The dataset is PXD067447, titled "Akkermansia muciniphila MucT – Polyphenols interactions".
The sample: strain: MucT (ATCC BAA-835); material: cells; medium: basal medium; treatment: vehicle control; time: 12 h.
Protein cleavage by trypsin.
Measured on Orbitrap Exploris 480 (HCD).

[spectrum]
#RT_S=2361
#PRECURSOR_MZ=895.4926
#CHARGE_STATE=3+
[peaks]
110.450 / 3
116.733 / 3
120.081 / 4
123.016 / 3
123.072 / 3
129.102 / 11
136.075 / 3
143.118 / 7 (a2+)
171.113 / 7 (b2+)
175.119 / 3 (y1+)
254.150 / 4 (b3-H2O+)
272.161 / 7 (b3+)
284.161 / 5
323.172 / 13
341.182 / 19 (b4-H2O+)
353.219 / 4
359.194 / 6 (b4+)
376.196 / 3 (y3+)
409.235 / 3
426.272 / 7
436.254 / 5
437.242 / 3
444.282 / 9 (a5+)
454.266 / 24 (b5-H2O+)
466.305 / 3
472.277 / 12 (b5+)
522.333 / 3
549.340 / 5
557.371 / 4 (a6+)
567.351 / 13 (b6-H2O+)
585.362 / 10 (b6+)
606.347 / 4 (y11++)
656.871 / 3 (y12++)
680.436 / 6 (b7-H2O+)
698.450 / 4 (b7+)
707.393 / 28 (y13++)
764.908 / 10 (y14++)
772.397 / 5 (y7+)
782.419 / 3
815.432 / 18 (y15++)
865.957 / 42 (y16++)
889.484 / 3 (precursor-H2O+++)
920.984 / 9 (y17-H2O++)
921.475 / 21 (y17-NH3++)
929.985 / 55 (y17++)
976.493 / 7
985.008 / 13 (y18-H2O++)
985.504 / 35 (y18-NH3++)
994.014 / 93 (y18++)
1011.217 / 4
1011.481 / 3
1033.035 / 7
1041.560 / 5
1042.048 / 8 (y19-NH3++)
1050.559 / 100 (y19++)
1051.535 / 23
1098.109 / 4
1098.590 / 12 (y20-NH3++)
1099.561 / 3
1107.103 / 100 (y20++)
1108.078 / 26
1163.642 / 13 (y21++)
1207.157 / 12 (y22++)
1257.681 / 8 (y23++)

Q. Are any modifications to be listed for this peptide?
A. No, nothing to report.

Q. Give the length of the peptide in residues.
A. Peptide length = 25 residues.

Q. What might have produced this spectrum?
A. GLTSILLQQTTDTTGIIRPLGENSR
Match probability: 0.99
Other candidates: nothing close

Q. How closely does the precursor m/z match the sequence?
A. The expected m/z is 895.4908, making the error +2.1 ppm.

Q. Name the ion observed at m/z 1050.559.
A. The ion observed at m/z 1050.559 is y19++. It represents the last 19 residues (LQQTTDTTGIIRPLGENSR), charge 2+.